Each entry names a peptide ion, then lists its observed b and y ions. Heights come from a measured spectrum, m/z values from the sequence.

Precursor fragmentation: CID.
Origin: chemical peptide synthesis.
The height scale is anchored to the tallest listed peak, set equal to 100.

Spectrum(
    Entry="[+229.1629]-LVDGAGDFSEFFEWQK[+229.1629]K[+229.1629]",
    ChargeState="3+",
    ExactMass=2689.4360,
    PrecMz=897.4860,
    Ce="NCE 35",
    mass_to_charge=np.array([343.254, 367.270, 376.276, 431.300, 442.323, 524.339, 557.350, 588.861, 614.371, 662.395, 685.408, 733.534, 735.929, 742.430, 800.450, 843.966, 857.457, 861.592, 917.501, 975.014, 1003.525, 1004.525, 1039.043, 1047.672, 1067.554, 1091.557, 1125.068, 1158.091, 1174.602, 1176.714, 1220.600, 1323.782, 1367.668, 1470.851, 1514.736, 1599.894, 1643.779, 1686.926, 1829.858, 1957.917]),
    height=np.array([15, 2, 13, 4, 12, 25, 84, 8, 5, 8, 9, 17, 24, 3, 6, 13, 38, 18, 39, 7, 20, 9, 4, 18, 100, 3, 17, 9, 20, 11, 16, 9, 7, 5, 5, 2, 11, 1, 2, 2]),
    label=["b1", "y2²⁺", "y1", "y3²⁺", "b2", "y4²⁺", "b3", "y5²⁺", "b4", "y6²⁺", "b5", "y2", "y7²⁺", "b6", "y8²⁺", "y9²⁺", "b7", "y3", "y10²⁺", "y11²⁺", "y12²⁺", "b8", "y13²⁺", "y4", "y14²⁺", "b9", "y15²⁺", "b16²⁺", "y16²⁺", "y5", "b10", "y6", "b11", "y7", "b12", "y8", "b13", "y9", "b14", "b15"]
)

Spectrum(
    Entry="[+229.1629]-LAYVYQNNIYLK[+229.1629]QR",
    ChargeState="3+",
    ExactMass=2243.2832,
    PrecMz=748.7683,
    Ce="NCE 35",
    mass_to_charge=np.array([330.721, 343.254, 387.263, 414.291, 468.795, 525.337, 577.355, 582.359, 639.380, 660.435, 676.423, 703.409, 773.519, 784.941, 834.475, 839.486, 916.007, 936.583, 951.525, 967.545, 971.564, 1035.593, 1049.667, 1081.588, 1163.710, 1195.631, 1277.753, 1308.715]),
    height=np.array([4, 23, 4, 19, 4, 8, 31, 31, 8, 15, 65, 100, 15, 27, 31, 81, 42, 38, 92, 19, 8, 62, 12, 4, 8, 12, 8, 4]),
    label=["y3²⁺", "b1", "y4²⁺", "b2", "y5²⁺", "y6²⁺", "b3", "y7²⁺", "y8²⁺", "y3", "b4", "y9²⁺", "y4", "y10²⁺", "y11²⁺", "b5", "y12²⁺", "y5", "y13²⁺", "b6", "b12²⁺", "b13²⁺", "y6", "b7", "y7", "b8", "y8", "b9"]
)

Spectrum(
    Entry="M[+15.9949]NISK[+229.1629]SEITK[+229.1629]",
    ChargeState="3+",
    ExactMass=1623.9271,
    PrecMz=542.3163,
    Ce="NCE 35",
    mass_to_charge=np.array([262.086, 295.707, 360.229, 375.170, 376.276, 410.233, 453.749, 462.202, 477.323, 518.271, 574.813, 582.374, 590.407, 625.337, 625.890, 682.432, 719.450, 739.453, 806.482]),
    height=np.array([12, 1, 1, 31, 38, 26, 11, 7, 88, 100, 49, 18, 79, 5, 91, 27, 12, 4, 22]),
    label=["b2", "y3²⁺", "y4²⁺", "b3", "y1", "b5²⁺", "b6²⁺", "b4", "y2", "b7²⁺", "b8²⁺", "y6²⁺", "y3", "b9²⁺", "y7²⁺", "y8²⁺", "y4", "y9²⁺", "y5"]
)

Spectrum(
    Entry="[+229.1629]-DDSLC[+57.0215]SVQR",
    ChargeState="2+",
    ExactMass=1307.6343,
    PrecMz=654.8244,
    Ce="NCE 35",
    mass_to_charge=np.array([303.178, 345.197, 381.700, 402.246, 460.224, 482.729, 489.278, 547.256, 649.309, 660.340, 762.393, 820.371, 849.425, 907.403, 964.452, 1006.471, 1134.530]),
    height=np.array([4, 46, 1, 3, 92, 10, 10, 22, 5, 12, 11, 22, 100, 19, 52, 19, 53]),
    label=["y2", "b1", "y6²⁺", "y3", "b2", "y8²⁺", "y4", "b3", "y5", "b4", "y6", "b5", "y7", "b6", "y8", "b7", "b8"]
)

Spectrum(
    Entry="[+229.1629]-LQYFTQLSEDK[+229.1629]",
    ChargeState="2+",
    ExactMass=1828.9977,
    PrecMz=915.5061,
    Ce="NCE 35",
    mass_to_charge=np.array([343.254, 376.276, 471.313, 491.303, 598.822, 620.345, 634.376, 707.377, 781.445, 820.461, 882.492, 948.520, 1010.551, 1049.568, 1123.635, 1196.636, 1210.667, 1339.710, 1359.699, 1454.736, 1487.758]),
    height=np.array([20, 77, 43, 22, 3, 13, 35, 53, 42, 38, 29, 12, 45, 53, 43, 49, 18, 17, 45, 100, 31]),
    label=["b1", "y1", "b2", "y2", "y8²⁺", "y3", "b3", "y4", "b4", "y5", "b5", "y6", "b6", "y7", "b7", "y8", "b8", "b9", "y9", "b10", "y10"]
)

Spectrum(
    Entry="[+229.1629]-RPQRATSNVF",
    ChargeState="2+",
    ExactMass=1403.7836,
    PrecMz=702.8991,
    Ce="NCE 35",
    mass_to_charge=np.array([265.155, 379.198, 386.271, 397.711, 419.764, 461.741, 466.230, 470.288, 483.324, 510.267, 513.804, 567.277, 570.825, 611.383, 620.360, 638.314, 767.484, 794.416, 838.521, 922.474, 1019.527, 1026.601, 1140.644]),
    height=np.array([1, 1, 30, 2, 5, 8, 2, 3, 5, 5, 16, 3, 96, 38, 34, 11, 5, 6, 1, 3, 100, 1, 2]),
    label=["y2", "y3", "b1", "y7²⁺", "b5²⁺", "y8²⁺", "y4", "b6²⁺", "b2", "y9²⁺", "b7²⁺", "y5", "b8²⁺", "b3", "b9²⁺", "y6", "b4", "y7", "b5", "y8", "y9", "b7", "b8"]
)

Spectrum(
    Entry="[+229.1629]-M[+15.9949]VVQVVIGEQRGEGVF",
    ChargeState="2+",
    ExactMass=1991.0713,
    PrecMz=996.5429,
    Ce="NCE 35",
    mass_to_charge=np.array([377.206, 476.274, 508.240, 575.342, 595.812, 645.346, 664.341, 703.401, 742.926, 758.910, 771.437, 792.400, 802.469, 808.444, 835.958, 864.469, 901.538, 914.003, 921.442, 978.464, 1014.622, 1071.643, 1091.548, 1190.616, 1200.686, 1289.685, 1328.745, 1417.743, 1484.846, 1516.812, 1615.880]),
    height=np.array([13, 14, 2, 19, 1, 1, 9, 17, 17, 1, 9, 49, 36, 2, 100, 20, 37, 76, 26, 86, 39, 9, 49, 56, 37, 32, 5, 38, 2, 39, 24]),
    label=["b1", "b2", "y5", "b3", "y11²⁺", "y12²⁺", "y6", "b4", "b11²⁺", "y14²⁺", "b12²⁺", "y7", "b5", "y15²⁺", "b13²⁺", "b14²⁺", "b6", "b15²⁺", "y8", "y9", "b7", "b8", "y10", "y11", "b9", "y12", "b10", "y13", "b11", "y14", "y15"]
)

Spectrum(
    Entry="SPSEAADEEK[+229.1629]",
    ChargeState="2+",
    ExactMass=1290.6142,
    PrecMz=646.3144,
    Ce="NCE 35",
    mass_to_charge=np.array([185.092, 272.124, 376.276, 401.167, 410.716, 446.235, 472.204, 505.318, 510.756, 543.241, 554.272, 634.361, 658.268, 749.388, 787.310, 820.425, 891.462, 916.353, 1020.505, 1107.537]),
    height=np.array([3, 45, 100, 20, 6, 12, 41, 88, 7, 41, 46, 54, 19, 83, 16, 62, 39, 14, 4, 3]),
    label=["b2", "b3", "y1", "b4", "y5²⁺", "y6²⁺", "b5", "y2", "y7²⁺", "b6", "y8²⁺", "y3", "b7", "y4", "b8", "y5", "y6", "b9", "y7", "y8"]
)

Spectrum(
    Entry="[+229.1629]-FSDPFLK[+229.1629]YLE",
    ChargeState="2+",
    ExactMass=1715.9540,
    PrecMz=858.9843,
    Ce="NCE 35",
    mass_to_charge=np.array([377.239, 464.271, 579.298, 627.353, 647.384, 670.869, 676.350, 728.916, 781.466, 785.458, 823.419, 894.550, 936.503, 1041.618, 1138.671, 1253.698, 1340.730]),
    height=np.array([7, 7, 100, 11, 24, 8, 3, 35, 12, 51, 20, 3, 5, 2, 82, 4, 6]),
    label=["b1", "b2", "b3", "y8²⁺", "b7²⁺", "y9²⁺", "b4", "b8²⁺", "y4", "b9²⁺", "b5", "y5", "b6", "y6", "y7", "y8", "y9"]
)

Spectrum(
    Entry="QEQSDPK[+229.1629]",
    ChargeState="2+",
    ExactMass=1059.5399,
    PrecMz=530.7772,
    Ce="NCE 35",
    mass_to_charge=np.array([258.108, 338.197, 376.276, 386.167, 402.227, 466.748, 473.328, 588.355, 675.387, 685.279, 803.446, 932.489]),
    height=np.array([18, 3, 4, 6, 7, 5, 100, 30, 12, 3, 7, 4]),
    label=["b2", "y4²⁺", "y1", "b3", "y5²⁺", "y6²⁺", "y2", "y3", "y4", "b6", "y5", "y6"]
)

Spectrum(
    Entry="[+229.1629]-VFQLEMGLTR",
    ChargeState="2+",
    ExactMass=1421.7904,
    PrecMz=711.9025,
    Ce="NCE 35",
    mass_to_charge=np.array([276.167, 329.239, 389.251, 446.272, 476.307, 577.313, 604.366, 706.355, 717.450, 819.439, 846.492, 947.498, 977.533, 1034.554, 1094.566, 1147.638, 1248.686]),
    height=np.array([3, 39, 2, 8, 23, 88, 45, 3, 23, 29, 91, 23, 19, 33, 100, 19, 14]),
    label=["y2", "b1", "y3", "y4", "b2", "y5", "b3", "y6", "b4", "y7", "b5", "y8", "b6", "b7", "y9", "b8", "b9"]
)

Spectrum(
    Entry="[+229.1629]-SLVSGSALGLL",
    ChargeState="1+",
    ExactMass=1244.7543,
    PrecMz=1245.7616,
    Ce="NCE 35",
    mass_to_charge=np.array([430.286, 529.355, 616.387, 673.408, 760.440, 831.477, 944.561, 1001.583, 1114.667]),
    height=np.array([12, 24, 16, 13, 40, 67, 82, 100, 97]),
    label=["b2", "b3", "b4", "b5", "b6", "b7", "b8", "b9", "b10"]
)

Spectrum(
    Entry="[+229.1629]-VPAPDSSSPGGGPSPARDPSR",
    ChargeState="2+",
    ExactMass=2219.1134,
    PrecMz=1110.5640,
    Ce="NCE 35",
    mass_to_charge=np.array([329.239, 359.204, 474.231, 497.328, 709.408, 756.363, 796.440, 862.403, 883.472, 931.466, 946.448, 970.504, 982.506, 1023.508, 1039.528, 1067.557, 1153.571, 1181.600, 1250.624, 1337.656, 1422.706, 1511.720, 1723.799, 1746.897, 1861.924, 1891.889]),
    height=np.array([4, 35, 2, 3, 32, 17, 2, 2, 3, 10, 27, 4, 2, 5, 2, 2, 8, 2, 6, 3, 2, 46, 1, 3, 100, 3]),
    label=["b1", "y3", "y4", "b3", "b5", "y16²⁺", "b6", "y18²⁺", "b7", "b18²⁺", "y20²⁺", "b8", "y9", "b20²⁺", "y10", "b9", "y12", "b11", "y13", "y14", "b14", "y16", "y18", "b17", "b18", "y20"]
)